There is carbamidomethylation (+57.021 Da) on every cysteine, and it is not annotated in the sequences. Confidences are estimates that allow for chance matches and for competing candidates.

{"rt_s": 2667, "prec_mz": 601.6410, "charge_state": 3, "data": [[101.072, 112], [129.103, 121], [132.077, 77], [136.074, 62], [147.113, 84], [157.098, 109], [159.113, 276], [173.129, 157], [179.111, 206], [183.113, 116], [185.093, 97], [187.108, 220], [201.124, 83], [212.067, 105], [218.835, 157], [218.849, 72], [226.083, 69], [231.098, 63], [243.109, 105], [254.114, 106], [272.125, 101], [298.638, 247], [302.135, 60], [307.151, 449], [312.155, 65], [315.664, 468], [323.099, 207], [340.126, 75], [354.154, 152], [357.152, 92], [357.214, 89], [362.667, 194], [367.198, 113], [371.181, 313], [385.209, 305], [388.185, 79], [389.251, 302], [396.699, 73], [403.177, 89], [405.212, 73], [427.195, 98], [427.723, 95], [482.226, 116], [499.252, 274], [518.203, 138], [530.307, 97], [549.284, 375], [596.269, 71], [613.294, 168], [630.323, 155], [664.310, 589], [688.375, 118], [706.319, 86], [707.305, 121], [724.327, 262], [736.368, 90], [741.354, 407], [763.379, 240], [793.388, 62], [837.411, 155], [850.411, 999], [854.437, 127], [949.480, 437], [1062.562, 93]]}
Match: PSSLNNQLVSVDCK[+114.0429]K (prob. 0.99)
Mods: a diglycine remnant of ubiquitin on K14
Mass error: +1.1 ppm
Intensity explained: 64%
Cleavages seen: 13 of 14
Species: Homo sapiens
Precursor neutral mass: 1801.901 Da
Assignments:
147.113  y1
389.251  y2
549.284  y3
664.310  y4
763.379  y5
850.411  y6
949.480  y7
1062.562  y8
185.093  b2
272.125  b3
385.209  b4
499.252  b5
613.294  b6
741.354  b7
854.437  b8
129.103  y1-H2O
254.114  b3-H2O
367.198  b4-H2O
482.226  b5-NH3
596.269  b6-NH3
724.327  b7-NH3
837.411  b8-NH3
157.098  a2
357.214  a4
159.113  internal VS-CO
173.129  internal SL-CO
183.113  internal SL-H2O
187.108  internal VS
201.124  internal SL
243.109  internal NQ
302.135  internal SVD
357.152  internal NNQ
403.177  internal CK[+114.0429]
518.203  internal DCK[+114.0429]
101.072  immonium Q

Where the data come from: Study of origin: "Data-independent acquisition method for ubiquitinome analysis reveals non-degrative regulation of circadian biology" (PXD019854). The sample comes from Homo sapiens. The sample: strain: U2OS; material: cells; treatment: MG132 (proteasome inhibitor); dose: 10 µM; time: 4 h; medium: DMEM with 10% fetal bovine serum; extract: diGly (K-ε-GG) antibody enrichment; fraction: pool P1. Proteolysis was carried out with trypsin. The peptide ions were fragmented by HCD; the mass spectrometer was Q Exactive.